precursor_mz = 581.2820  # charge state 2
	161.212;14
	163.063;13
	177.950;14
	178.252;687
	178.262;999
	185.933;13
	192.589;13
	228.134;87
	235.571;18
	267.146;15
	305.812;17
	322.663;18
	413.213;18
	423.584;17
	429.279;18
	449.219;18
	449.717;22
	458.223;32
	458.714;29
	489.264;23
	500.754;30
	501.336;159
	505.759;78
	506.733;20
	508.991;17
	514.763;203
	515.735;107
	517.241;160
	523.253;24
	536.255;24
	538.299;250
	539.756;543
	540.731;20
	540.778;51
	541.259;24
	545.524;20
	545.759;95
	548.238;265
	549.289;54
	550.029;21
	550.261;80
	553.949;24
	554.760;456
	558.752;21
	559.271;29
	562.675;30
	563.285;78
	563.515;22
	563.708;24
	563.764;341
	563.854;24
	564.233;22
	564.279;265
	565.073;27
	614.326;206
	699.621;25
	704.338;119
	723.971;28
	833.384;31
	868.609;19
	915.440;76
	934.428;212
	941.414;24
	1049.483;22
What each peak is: 548.238 y5, 704.338 y6 +R, 833.384 y7 +E, 934.428 y8 +T, 228.134 b2 +IN, 458.223 b4 +TE, 614.326 b5 +R, 915.440 b8 +PGM[Oxidation], 514.763 b9++ +L, 458.714 y8-H2O++, 515.735 y9-H2O++, 449.219 b8-H2O++, 505.759 b9-H2O++
Sequence: INTERPGM[Oxidation]LD
Certainty: 0.98
Mods: oxidation on M8 | Calculated mass: 1160.5496 Da | Precursor error: -0.1 ppm | Backbone bonds with an ion: 6 of 9 | Taxon: Homo sapiens | Observed mass: 1160.549 Da | Order not shown by the fragments: I1-N2, P6-M8

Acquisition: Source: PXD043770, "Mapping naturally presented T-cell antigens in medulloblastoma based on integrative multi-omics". Material from Homo sapiens was analysed. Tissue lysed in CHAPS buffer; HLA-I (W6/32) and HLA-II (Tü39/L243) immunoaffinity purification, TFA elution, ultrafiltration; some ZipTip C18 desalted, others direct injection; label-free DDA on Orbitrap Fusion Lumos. Recorded for this sample: material: brain tumor tissue; clinical group: medulloblastoma; extract: HLA class I immunoprecipitation (W6/32). There was no protease digestion in this experiment. Spectra were acquired by CID fragmentation; the instrument was Orbitrap Fusion Lumos.